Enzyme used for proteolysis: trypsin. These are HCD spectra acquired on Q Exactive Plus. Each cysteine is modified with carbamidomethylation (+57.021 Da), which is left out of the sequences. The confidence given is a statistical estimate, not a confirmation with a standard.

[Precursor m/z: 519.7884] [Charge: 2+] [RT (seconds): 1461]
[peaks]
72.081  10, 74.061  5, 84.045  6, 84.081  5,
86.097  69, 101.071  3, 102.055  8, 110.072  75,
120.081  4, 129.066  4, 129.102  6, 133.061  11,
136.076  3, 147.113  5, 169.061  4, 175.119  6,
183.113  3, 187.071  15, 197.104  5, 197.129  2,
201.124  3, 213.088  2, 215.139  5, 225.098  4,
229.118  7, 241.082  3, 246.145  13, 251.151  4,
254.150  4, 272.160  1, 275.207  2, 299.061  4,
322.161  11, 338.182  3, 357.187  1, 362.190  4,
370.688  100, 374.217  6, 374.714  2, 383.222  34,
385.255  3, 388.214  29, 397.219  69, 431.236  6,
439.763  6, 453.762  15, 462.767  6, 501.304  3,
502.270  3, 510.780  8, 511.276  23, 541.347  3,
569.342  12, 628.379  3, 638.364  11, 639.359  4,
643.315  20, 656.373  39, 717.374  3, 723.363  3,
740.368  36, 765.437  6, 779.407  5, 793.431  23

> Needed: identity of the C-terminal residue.
Asparagine, N.

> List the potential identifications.
RAELVSHLN
Match probability: 0.95
Runners-up: n/a

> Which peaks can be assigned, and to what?
immonium V: 72.08
immonium E-H2O: 84.05
immonium L/I: 86.10
immonium E: 102.06
immonium H: 110.07
y1: 133.06
int SH-CO: 197.10
int SH: 225.10
y2-NH3: 229.12
y2: 246.15
int HL: 251.15
int SHL: 338.18
b3: 357.19
b7-H2O 2+: 388.21
b7 2+: 397.22
b8 2+: 453.76
precursor-H2O 2+: 510.78
precursor-NH3 2+: 511.28
a5: 541.35
b5: 569.34
a6: 628.38
b6-H2O: 638.36
b6: 656.37
a7: 765.44
b7: 793.43